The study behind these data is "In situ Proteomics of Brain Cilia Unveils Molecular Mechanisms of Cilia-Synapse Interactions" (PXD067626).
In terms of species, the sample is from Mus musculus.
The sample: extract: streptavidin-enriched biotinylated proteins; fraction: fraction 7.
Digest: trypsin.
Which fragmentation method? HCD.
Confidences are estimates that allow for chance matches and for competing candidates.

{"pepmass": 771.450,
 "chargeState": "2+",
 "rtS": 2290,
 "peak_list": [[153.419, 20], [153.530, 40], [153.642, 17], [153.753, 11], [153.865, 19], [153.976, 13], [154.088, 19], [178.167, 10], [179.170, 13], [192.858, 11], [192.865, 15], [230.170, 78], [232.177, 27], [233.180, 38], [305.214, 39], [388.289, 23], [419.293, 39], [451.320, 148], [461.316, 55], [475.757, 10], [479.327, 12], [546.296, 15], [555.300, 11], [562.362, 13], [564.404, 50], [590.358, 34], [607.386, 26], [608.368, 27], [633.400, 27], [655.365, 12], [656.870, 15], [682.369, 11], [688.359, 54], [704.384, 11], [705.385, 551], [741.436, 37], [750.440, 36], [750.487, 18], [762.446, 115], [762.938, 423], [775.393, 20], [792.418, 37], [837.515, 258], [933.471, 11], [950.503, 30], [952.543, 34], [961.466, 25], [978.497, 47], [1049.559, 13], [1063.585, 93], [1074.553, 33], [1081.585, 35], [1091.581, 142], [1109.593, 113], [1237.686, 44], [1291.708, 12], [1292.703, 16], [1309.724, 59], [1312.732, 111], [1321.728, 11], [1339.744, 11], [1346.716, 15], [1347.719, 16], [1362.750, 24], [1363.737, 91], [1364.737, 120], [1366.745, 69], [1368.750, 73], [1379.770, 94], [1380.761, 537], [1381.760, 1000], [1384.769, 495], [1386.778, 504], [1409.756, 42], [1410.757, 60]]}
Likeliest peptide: [TMTpro]-REDSWLK[TMTpro] (99%)
Modifications: a TMTpro tag on the N-terminus and a TMTpro tag on K7 | Formula: C57[13C]14H114N14[15N]4O19 | Cleavages seen: 6 of 6 | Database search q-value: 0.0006 | Protein match: Protein NipSnap homolog 2 (Nipsnap2, O55126) | Observed mass: 1540.885 Da | Stretches of unproven order: none
Fragment assignments:
305.214  intact tag
451.320  y1
461.316  b1
546.296  b6++
562.362  a2
564.404  y2
590.358  b2
688.359  b3-NH3
705.385  b3
750.487  y3
762.446  p-H2O++
762.938  p-NH3++
775.393  b4-NH3
792.418  b4
837.515  y4
950.503  a5
952.543  y5
961.466  b5-NH3
978.497  b5
1063.585  y6-H2O
1074.553  b6-NH3
1081.585  y6
1091.581  b6